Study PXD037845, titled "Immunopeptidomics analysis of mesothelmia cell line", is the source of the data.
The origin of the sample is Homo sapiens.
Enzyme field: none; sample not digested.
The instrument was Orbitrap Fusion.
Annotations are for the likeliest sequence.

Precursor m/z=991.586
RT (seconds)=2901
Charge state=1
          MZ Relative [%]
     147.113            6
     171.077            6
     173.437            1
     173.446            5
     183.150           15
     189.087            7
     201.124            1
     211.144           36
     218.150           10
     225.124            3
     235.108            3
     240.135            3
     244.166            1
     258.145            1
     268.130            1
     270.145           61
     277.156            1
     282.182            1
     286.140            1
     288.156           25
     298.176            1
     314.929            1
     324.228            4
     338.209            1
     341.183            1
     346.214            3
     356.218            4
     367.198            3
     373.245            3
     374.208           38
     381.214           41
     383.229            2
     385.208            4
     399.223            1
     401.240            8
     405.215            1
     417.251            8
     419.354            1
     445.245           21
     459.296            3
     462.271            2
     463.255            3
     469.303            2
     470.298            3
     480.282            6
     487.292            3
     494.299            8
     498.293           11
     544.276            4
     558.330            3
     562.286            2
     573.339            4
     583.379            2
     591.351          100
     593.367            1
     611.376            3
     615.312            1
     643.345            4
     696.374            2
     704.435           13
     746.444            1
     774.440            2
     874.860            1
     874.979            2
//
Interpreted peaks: 147.11 [y1 +K]; 218.15 [y2 +A]; 381.21 [y3 +Y]; 494.30 [y4 +L]; 591.35 [y5 +P]; 704.44 [y6 +L]; 189.09 [b2 +ST]; 288.16 [b3 +V]; 401.24 [b4 +L]; 498.29 [b5 +P]; 611.38 [b6 +L]; 774.44 [b7 +Y]; 383.23 [b4-H2O]; 480.28 [b5-H2O]; 593.37 [b6-H2O]; 373.25 [a4]; 470.30 [a5]; 583.38 [a6]; 746.44 [a7]; 183.15 [internal-LP-CO]; 201.12 [internal-TV]; 211.14 [internal-LP]; 235.11 [internal-YA]; 277.16 [internal-LY]; 324.23 [internal-LPL]; 374.21 [internal-PLY]; 445.25 [internal-PLYA]; 487.29 [internal-LPLY]
Potential peptides: {"STVLPLYAK": 0.99}
Monoisotopic mass: 990.5750 Da
Share of listed intensity explained: 72%
Cleavages seen: 7 of 8
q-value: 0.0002
Neutral mass: 990.579 Da